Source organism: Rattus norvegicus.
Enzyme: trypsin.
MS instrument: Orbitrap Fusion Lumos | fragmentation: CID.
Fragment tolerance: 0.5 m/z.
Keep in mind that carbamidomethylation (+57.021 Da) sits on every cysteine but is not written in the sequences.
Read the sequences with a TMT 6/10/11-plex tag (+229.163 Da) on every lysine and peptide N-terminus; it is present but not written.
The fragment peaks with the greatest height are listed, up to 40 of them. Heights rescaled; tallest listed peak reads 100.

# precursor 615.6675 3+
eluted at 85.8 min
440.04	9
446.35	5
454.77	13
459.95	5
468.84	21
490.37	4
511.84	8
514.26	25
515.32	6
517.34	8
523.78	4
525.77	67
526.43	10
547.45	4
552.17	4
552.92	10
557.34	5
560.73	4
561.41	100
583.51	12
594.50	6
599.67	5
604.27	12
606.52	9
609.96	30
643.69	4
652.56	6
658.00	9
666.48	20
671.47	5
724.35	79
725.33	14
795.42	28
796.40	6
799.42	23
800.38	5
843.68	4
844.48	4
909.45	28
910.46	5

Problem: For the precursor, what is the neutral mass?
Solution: 1843.981 Da, where the mass equals 3 times (m/z − 1.00728).

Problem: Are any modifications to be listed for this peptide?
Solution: No modification to report.

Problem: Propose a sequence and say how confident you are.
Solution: {"EVVNQHNAPIPQGGR": 0.99}

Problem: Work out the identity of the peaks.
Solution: [(514.26, "y5"), (724.35, "y7"), (795.42, "y8"), (909.45, "y9"), (523.78, "y10^2+"), (557.34, "b3"), (671.47, "b4"), (799.42, "b5"), (468.84, "b6^2+"), (525.77, "b7^2+"), (561.41, "b8^2+"), (666.48, "b10^2+"), (515.32, "y5 iso1"), (725.33, "y7 iso1"), (796.40, "y8 iso1"), (800.38, "b5 iso1"), (910.46, "y9 iso1")]

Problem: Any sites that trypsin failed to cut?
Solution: No, none.

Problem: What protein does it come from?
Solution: Protein transport protein SEC23 (Sec23b, A0A8I5ZKS5), residues 464 to 478 (not unique: other genes encoding it, 1).

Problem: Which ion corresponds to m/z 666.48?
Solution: The peak at m/z 666.48 comes from b10^2+, that is, the first 10 residues (EVVNQHNAPI), charge 2+.